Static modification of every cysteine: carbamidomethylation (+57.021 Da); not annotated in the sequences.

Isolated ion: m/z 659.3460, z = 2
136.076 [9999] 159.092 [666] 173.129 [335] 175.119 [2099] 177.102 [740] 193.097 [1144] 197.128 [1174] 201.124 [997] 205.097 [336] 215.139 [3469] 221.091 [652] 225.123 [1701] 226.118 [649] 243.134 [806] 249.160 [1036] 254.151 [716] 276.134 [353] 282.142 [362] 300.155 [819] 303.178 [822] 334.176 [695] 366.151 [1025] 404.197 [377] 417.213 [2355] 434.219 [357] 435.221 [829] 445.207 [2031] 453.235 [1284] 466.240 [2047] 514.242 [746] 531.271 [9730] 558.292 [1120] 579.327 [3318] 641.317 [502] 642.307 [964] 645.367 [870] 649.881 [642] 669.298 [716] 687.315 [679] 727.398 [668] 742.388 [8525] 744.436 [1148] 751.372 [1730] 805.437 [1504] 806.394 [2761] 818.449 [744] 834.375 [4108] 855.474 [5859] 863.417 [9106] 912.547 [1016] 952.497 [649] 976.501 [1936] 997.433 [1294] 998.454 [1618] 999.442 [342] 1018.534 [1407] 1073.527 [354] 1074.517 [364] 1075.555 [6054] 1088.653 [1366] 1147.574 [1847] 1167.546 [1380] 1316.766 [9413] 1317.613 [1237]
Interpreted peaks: y1 (175.119) | y2 (303.178) | y3 (466.240) | y4 (579.327) | y5 (742.388) | y6 (855.474) | y7 (1018.534) | y8 (1075.555) | b2 (243.134) | b3 (300.155) | b2-H2O (225.123) | b3-H2O (282.142) | b4-H2O (445.207) | b5-H2O (558.292) | a2 (215.139) | int GY-CO (193.097) | int GY (221.091) | int LGY (334.176) | immonium Y (136.076)
Sequence: ELGYLYLYQR
How sure: 0.99
Other possibilities: n/a
Mods: none; Calculated monoisotopic mass: 1316.6765 Da; Intensity explained: 42%; Bond coverage: 8 of 9; From protein: Ubiquitin carboxyl-terminal hydrolase (NEMVEDRAFT_v1g78936, A7REZ3); Protein's organism: Nematostella vectensis; Neutral mass: 1316.677 Da; Stretches of unproven order: E1-L2

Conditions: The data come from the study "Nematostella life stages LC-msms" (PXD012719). Biological source: Nematostella vectensis. The proteins had been digested by trypsin. Recorded on Q Exactive. Multiply charged fragments may be listed at their singly charged m/z, since the data were charge-deconvoluted.